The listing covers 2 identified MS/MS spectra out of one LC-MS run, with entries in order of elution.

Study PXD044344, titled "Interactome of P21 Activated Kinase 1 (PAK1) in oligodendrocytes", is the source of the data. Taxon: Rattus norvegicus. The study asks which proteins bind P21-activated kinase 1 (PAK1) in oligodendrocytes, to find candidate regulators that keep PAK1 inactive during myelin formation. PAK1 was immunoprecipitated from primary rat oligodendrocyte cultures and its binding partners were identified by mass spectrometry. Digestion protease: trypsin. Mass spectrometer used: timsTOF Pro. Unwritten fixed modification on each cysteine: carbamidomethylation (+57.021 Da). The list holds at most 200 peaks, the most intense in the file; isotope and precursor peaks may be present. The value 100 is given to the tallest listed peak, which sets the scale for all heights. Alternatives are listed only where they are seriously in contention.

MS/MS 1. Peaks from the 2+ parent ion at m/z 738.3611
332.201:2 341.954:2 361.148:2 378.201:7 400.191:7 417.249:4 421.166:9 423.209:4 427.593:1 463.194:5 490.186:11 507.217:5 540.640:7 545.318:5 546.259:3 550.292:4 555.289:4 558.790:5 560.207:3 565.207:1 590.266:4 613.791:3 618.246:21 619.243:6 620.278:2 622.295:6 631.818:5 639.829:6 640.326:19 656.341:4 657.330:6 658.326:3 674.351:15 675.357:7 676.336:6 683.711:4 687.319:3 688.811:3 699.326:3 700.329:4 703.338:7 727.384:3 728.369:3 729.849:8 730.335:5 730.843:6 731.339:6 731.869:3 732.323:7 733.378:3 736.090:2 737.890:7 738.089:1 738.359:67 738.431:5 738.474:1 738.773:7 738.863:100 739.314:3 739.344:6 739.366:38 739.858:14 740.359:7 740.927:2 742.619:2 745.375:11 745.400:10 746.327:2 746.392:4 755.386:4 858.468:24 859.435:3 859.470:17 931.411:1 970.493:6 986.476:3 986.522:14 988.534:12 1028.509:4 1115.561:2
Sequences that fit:
* S(-h2o)QYEQLAEQNRK (prob. 85%)
Fragment ions:
* 361.148 = b3
* 417.249 = y3
* 421.166 = internal-QYE
* 490.186 = b4
* 545.318 = y4
* 618.246 = b5
* 639.829 = y10^2+
* 656.341 = y5-18
* 657.330 = y5-17
* 674.351 = y5
* 675.357 = y5 iso1
* 703.338 = a6
* 727.384 = y6-18
* 728.369 = y6-17
* 729.849 = prec-17^2+
* 731.339 = b6
* 738.359 = prec^2+
* 745.400 = y6
* 858.468 = y7
* 859.470 = y7 iso1
* 931.411 = b8
* 986.522 = y8
* 1115.561 = y9

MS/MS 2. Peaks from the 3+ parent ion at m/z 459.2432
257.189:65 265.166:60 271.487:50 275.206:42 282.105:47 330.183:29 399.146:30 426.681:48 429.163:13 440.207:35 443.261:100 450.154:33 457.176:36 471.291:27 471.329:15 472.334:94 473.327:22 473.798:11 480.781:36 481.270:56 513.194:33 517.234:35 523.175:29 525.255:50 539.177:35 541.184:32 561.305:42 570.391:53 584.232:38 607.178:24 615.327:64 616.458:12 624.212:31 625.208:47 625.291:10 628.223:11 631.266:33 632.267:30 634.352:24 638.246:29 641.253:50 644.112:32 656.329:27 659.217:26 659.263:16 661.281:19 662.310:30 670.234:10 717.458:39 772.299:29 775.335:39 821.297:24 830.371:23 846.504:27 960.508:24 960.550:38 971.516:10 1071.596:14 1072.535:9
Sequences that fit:
* TNAENEFVT(-h2o)IKK (prob. 85%)
Fragment ions:
* 275.206 = y2
* 399.146 = b4-17
* 443.261 = internal-FVT(-h2o)I
* 471.329 = y4
* 480.781 = y8^2+
* 513.194 = b5-17
* 570.391 = y5
* 631.266 = a6
* 641.253 = b6-18
* 659.263 = b6
* 717.458 = y6
* 846.504 = y7
* 960.550 = y8
* 1071.596 = y9-18